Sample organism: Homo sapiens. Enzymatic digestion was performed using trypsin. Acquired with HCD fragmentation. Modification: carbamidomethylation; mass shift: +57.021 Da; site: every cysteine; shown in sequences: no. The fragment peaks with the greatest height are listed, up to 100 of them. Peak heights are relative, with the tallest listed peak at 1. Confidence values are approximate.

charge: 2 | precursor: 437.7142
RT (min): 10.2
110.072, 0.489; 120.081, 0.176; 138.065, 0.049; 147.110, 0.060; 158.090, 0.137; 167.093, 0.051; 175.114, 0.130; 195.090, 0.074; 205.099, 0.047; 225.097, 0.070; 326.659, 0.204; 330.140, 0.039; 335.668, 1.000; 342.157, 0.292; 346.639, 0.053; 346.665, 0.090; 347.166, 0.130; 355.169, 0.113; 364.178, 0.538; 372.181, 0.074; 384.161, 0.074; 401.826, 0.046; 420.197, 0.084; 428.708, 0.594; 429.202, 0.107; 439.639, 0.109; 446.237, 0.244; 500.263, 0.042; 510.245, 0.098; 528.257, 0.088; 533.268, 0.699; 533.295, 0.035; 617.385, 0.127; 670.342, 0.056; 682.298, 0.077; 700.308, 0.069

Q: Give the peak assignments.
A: [(347.166, "y3+ +GDR"), (446.237, "y4+ +V"), (533.268, "y5+ +S"), (335.668, "y6++ +H"), (364.178, "y7++ +G"), (205.099, "b2+ +FG"), (342.157, "b3+ +H"), (528.257, "b5+ +SV"), (700.308, "b7+ +GD"), (158.090, "y1-NH3+"), (330.140, "y3-NH3+"), (326.659, "y6-H2O++"), (355.169, "y7-H2O++"), (510.245, "b5-H2O+"), (682.298, "b7-H2O+"), (500.263, "a5+"), (428.708, "precursor-H2O++"), (429.202, "precursor-NH3++"), (167.093, "int. GH-CO"), (195.090, "int. GH"), (225.097, "int. HS"), (110.072, "imm H"), (120.081, "imm F")]

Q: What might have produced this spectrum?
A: FGHSVGDR
Probability correct: 99%

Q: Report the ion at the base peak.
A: At m/z 335.668 the ion is y6++, which denotes the last 6 residues (HSVGDR), charge 2+.